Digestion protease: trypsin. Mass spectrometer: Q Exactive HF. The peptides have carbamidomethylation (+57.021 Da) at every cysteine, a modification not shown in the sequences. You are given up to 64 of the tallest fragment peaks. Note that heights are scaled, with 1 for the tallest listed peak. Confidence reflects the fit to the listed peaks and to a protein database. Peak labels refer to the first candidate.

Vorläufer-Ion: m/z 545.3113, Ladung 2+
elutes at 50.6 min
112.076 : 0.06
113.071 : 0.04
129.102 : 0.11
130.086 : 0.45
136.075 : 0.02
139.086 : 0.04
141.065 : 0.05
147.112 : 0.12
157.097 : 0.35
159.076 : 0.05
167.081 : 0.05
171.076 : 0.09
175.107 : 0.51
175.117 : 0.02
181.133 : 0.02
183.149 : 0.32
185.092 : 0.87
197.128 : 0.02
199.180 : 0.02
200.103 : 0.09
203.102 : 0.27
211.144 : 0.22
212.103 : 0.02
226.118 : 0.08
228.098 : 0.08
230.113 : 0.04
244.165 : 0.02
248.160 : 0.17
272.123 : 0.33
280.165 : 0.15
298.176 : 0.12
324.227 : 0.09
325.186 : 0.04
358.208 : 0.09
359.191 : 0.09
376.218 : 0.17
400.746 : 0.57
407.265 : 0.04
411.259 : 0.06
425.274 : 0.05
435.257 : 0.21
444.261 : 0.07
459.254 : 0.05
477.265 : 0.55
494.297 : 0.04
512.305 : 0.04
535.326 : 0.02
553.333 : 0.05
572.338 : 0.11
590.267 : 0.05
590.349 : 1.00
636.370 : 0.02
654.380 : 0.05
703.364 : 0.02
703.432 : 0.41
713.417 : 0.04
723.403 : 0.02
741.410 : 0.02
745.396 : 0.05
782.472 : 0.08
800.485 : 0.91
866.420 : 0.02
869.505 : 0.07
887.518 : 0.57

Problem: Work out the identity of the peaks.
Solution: [(590.349, "y5"), (800.485, "y7"), (185.092, "b2-H2O"), (887.518, "y8"), (400.746, "y7(2+)"), (477.265, "y4"), (175.107, "a2"), (130.086, "y1-NH3"), (703.432, "y6"), (272.123, "b3-H2O"), (183.149, "internal PI-CO"), (203.102, "b2"), (211.144, "internal PI"), (435.257, "y8-H2O(2+)"), (376.218, "y3"), (248.160, "y2"), (280.165, "internal SPI-H2O"), (298.176, "internal SPI"), (147.112, "y1"), (129.102, "y1-H2O"), (572.338, "y5-H2O"), (359.191, "y3-NH3"), (358.208, "y3-H2O"), (324.227, "internal PIL"), (782.472, "y7-H2O"), (869.505, "y8-H2O"), (444.261, "y8(2+)"), (411.259, "internal SPIL"), (425.274, "internal PILT"), (553.333, "internal PILTQ"), (459.254, "y4-H2O"), (654.380, "internal PILTQT"), (230.113, "internal TQ"), (212.103, "internal TQ-H2O")]

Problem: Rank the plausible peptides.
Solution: TTSPILTQTK
Match probability: 0.99

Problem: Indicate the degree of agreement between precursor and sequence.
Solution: The calculated m/z is 545.3111, so the error is +0.3 ppm.